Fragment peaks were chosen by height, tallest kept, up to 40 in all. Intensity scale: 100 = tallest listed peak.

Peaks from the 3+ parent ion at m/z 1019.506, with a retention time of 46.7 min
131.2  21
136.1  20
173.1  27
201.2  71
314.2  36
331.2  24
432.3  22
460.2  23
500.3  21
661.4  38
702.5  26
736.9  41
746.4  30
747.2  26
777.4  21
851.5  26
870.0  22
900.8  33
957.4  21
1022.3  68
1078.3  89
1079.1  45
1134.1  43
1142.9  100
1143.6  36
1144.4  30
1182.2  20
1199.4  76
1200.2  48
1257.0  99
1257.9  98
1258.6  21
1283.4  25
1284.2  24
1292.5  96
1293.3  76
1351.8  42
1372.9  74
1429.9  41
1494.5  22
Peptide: AELC[Carbamidomethyl]ADLELNQVIDRDVENLSGGELQR (probable)
Theoretical neutral mass: 3055.4880 Da
Matched intensity: 42%
Bond coverage: 9 of 26
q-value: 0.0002
Species: Arabidopsis thaliana
Labelled peaks:
131.2  21 [unknown]
136.1  20 [unknown]
173.1  27 [a2]
201.2  71 [b2]
314.2  36 [b3]
331.2  24 [unknown]
432.3  22 [unknown]
460.2  23 [unknown]
500.3  21 [unknown]
661.4  38 [unknown]
702.5  26 [unknown]
736.9  41 [y13++]
746.4  30 [y7]
747.2  26 [unknown]
777.4  21 [unknown]
851.5  26 [unknown]
870.0  22 [unknown]
900.8  33 [y16++]
957.4  21 [unknown]
1022.3  68 [unknown]
1078.3  89 [y19++]
1079.1  45 [unknown]
1134.1  43 [unknown]
1142.9  100 [y20++]
1143.6  36 [unknown]
1144.4  30 [unknown]
1182.2  20 [unknown]
1199.4  76 [y21++]
1200.2  48 [unknown]
1257.0  99 [y22++ or b23++]
1257.9  98 [unknown]
1258.6  21 [unknown]
1283.4  25 [y23-H2O++]
1284.2  24 [unknown]
1292.5  96 [y23++]
1293.3  76 [unknown]
1351.8  42 [unknown]
1372.9  74 [unknown]
1429.9  41 [unknown]
1494.5  22 [unknown]

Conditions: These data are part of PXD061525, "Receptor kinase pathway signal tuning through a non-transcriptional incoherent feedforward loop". Species sampled: Arabidopsis thaliana. Conditions of this sample: treatment: mock; material: seedlings; time: 2 h treatment; extract: anti-GFP immunoprecipitate, MAKR5 gel band 60-100 kDa. Enzymatic digestion was performed using trypsin. Acquisition was done on Orbitrap Fusion. The fragment scans are low resolution (about ±0.5 m/z).